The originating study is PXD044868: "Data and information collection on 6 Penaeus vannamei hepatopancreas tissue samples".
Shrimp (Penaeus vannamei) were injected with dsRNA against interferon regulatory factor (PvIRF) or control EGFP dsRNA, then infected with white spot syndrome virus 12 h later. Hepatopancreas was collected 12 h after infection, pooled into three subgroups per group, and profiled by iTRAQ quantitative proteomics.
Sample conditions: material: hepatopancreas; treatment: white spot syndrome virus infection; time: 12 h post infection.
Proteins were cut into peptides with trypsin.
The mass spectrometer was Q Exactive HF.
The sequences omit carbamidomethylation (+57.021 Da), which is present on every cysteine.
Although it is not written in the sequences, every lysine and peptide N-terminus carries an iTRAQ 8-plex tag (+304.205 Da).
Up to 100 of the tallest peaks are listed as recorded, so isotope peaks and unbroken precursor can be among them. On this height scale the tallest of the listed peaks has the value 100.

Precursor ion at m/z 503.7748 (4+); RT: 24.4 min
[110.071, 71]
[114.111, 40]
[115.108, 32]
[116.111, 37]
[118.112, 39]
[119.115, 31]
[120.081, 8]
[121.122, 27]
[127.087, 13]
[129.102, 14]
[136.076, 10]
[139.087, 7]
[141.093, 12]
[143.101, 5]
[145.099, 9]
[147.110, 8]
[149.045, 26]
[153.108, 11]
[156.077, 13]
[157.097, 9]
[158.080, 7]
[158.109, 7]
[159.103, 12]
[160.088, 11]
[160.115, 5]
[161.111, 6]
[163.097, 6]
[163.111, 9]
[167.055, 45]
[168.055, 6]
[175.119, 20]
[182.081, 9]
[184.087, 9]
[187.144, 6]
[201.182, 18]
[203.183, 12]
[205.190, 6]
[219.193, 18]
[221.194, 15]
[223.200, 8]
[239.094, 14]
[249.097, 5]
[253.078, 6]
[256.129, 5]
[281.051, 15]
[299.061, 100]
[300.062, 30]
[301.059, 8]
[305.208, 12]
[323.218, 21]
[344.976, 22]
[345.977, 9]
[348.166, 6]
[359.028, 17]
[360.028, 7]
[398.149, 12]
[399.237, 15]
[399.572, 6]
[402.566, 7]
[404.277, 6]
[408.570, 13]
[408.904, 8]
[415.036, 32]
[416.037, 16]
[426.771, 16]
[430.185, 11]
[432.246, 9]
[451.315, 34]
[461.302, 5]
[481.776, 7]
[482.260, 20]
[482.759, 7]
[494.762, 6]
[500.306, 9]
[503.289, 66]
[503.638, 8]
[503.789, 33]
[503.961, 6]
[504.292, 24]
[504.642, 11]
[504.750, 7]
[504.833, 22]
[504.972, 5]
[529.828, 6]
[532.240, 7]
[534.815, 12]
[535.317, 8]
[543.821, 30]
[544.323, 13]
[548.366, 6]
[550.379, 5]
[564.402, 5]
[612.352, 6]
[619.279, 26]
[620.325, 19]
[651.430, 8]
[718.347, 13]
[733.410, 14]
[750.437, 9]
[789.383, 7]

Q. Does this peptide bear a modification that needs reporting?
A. No reportable modification.

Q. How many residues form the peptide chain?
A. Peptide length = 14 residues.

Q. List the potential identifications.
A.
1. KDFSHAVSGAGGDR	99%

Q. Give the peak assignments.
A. 175.119 y1; 532.240 y6; 619.279 y7; 718.347 y8; 789.383 y9; 426.771 b2^2+; 500.306 b3^2+; 543.821 b4^2+; 612.352 b5^2+; 408.570 b5^3+; 432.246 b6^3+; 534.815 b4-H2O^2+; 110.071 imm. H; 114.111 tag reporter; 115.108 tag reporter; 116.111 tag reporter; 118.112 tag reporter; 119.115 tag reporter; 121.122 tag reporter; 408.904 b5^3+ isotope; 535.317 b4-H2O^2+ isotope; 544.323 b4^2+ isotope

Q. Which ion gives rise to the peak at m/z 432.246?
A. The peak at m/z 432.246 is b6^3+: the first 6 residues (KDFSHA), charge 3+.

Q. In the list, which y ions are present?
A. y1, y6, y7, y8 and y9.